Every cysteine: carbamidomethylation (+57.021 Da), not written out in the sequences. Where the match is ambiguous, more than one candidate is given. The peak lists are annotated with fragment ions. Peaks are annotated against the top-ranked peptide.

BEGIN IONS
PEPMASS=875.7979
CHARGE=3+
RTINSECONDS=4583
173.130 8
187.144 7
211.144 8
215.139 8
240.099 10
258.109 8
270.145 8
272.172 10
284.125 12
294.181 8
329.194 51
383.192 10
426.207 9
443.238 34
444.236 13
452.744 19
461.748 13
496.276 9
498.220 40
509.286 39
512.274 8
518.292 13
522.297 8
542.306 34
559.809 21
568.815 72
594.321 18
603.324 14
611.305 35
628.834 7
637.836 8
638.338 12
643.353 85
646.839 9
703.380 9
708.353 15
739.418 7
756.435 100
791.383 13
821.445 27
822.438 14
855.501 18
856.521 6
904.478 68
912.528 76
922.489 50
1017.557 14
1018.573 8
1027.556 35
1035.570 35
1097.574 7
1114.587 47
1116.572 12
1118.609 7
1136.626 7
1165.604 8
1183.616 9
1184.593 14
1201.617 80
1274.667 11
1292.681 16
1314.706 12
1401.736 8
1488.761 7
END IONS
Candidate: unassigned
Precursor neutral mass: 2624.372 Da
A peptide near this m/z would explain some peaks: IPADVDPLTITSSLSSDGVLTVNGPR, 3+, precursor 875.46. Ions: b2 = 211.144, y2 = 272.172, y3 = 329.194, y4 = 443.238, b5 = 496.276, y5 = 542.306, b6 = 611.305, y6 = 643.353, b7 = 708.353, y7 = 756.435, b8 = 821.445, y8 = 855.501, y9 = 912.528, b9 = 922.489, y10 = 1027.556, b10 = 1035.570, y11 = 1114.587, b11 = 1136.626, y12 = 1201.617, y13 = 1314.706, y14 = 1401.736, y15 = 1488.761

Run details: Sample from Homo sapiens. Sample conditions: material: lens fiber cells; extract: urea-insoluble fraction. Peptides were generated by digestion with trypsin. Recorded with HCD fragmentation (instrument: Q Exactive).